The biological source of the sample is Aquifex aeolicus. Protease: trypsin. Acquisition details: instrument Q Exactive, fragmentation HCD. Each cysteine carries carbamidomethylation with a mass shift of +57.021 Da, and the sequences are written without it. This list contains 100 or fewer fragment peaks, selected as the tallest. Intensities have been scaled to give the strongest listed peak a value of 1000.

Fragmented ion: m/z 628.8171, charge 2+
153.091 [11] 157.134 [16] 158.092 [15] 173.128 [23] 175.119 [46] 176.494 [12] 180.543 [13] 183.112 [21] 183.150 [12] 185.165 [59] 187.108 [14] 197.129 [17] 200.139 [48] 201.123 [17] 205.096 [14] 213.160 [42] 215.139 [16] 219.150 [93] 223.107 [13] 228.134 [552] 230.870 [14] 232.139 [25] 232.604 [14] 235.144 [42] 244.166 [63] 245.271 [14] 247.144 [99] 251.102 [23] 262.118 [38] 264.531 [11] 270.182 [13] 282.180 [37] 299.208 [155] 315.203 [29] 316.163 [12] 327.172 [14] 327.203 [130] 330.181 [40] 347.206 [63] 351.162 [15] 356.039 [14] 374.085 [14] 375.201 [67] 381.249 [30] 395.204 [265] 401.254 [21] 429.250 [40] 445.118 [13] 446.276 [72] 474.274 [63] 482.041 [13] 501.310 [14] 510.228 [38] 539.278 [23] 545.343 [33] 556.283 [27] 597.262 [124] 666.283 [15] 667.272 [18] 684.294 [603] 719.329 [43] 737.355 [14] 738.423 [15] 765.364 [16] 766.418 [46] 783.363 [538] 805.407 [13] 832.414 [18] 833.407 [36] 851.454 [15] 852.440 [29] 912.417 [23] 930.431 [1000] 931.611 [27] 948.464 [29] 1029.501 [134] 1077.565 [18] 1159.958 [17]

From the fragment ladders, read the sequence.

The precursor is at m/z 628.8171, its charge is 2+, and its neutral mass is 1255.620 Da.

y series from the C-terminal end, starting value H2O + H+ (19.018):
y1 175.119: +156.101 = R
y2 232.139: +57.020 = G
y3 395.204: +163.065 = Y
y4 510.228: +115.024 = D
y5 597.262: +87.034 = S
y6 684.294: +87.032 = S
y7 783.363: +99.069 = V
y8 930.431: +147.068 = F
y9 1029.501: +99.070 = V
Final y -> MH+: 227.13 = a gap that fits A + R, or L/I + N, or Q + V (order open)

We read the b series from the N-terminus, starting from a proton (1.007):
b 228.134: +227.127 = a gap that fits A + R, or L/I + N, or Q + V (order open)
b 327.203: +99.069 = V
b 474.274: +147.071 = F

That gives {227.127}VFVSSDYGR; these steps do not settle the rest.

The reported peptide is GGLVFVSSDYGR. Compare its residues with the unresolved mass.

227.127 = GGL (calculated 227.127)
The peptide's calculated mass is 1255.620 Da.

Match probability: 99%
Peaks accounted for:
930.431	y8
684.294	y6
228.134	b3
783.363	y7
395.204	y3
299.208	a4
1029.501	y9
327.203	b4
597.262	y5
247.144	internal VF
219.150	internal VF-CO
446.276	a5
474.274	b5
185.165	internal LV-CO
200.139	a3
175.119	y1
213.160	internal LV
510.228	y4
232.139	y2
912.417	y8-H2O
667.272	y6-NH3
666.283	y6-H2O
158.092	y1-NH3
187.108	internal VS
270.182	internal GLV